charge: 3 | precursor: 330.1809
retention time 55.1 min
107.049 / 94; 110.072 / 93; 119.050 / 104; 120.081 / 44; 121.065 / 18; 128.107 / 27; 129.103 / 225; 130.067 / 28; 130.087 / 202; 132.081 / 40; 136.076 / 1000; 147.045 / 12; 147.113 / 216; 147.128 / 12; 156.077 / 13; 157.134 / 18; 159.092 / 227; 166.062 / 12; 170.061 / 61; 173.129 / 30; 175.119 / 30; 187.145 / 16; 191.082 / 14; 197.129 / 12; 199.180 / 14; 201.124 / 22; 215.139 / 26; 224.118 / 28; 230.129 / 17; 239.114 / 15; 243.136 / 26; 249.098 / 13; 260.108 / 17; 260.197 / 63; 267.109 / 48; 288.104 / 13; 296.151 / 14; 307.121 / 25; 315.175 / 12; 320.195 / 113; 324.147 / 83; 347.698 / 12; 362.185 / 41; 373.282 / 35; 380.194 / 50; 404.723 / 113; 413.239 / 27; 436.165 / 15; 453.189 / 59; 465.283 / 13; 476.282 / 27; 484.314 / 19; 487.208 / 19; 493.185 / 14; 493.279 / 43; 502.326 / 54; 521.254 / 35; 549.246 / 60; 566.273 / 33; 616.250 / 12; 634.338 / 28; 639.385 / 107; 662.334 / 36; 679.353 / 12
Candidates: {"YWHELLK": "secure"}
Formula: C49H69N11O11; Monoisotopic mass: 987.5178 Da; Mass error: +3.1 ppm; Backbone bonds with an ion: 6 of 6; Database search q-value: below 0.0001; Source protein: Vitellogenin domain-containing protein (101743290, A0A8R2M810); Location: 3357-3363; Species: Bombyx mori; Residues the ladder does not order: none
Assignments: 136.076 imm. Y | 159.092 imm. W | 129.103 y1-H2O+ | 147.113 y1+ | 130.087 y1-NH3+ | 320.195 y5++ | 404.723 y6-NH3++ | 639.385 y5+ | 110.072 imm. H | 324.147 internal WH | 260.197 y2+ | 453.189 internal WHE | 502.326 y4+ | 380.194 internal HEL | 267.109 internal HE | 493.279 internal HELL | 362.185 internal HEL-H2O | 373.282 y3+ | 566.273 internal WHEL | 413.239 y6++ | 243.136 internal EL | 215.139 internal EL-CO | 484.314 y4-H2O+ | 487.208 b3+ | 187.145 y3++ | 239.114 internal HE-CO | 296.151 internal WH-CO | 249.098 internal HE-H2O | 616.250 b4+

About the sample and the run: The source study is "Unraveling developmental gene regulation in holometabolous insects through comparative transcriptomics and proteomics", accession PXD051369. Taxon: Bombyx mori. Sample details: material: whole animal; time: pupa, day 3 post-pupation; stage: pupa. For digestion, trypsin was used. The fragmentation method was HCD, and the measurements were made on Orbitrap Exploris 480.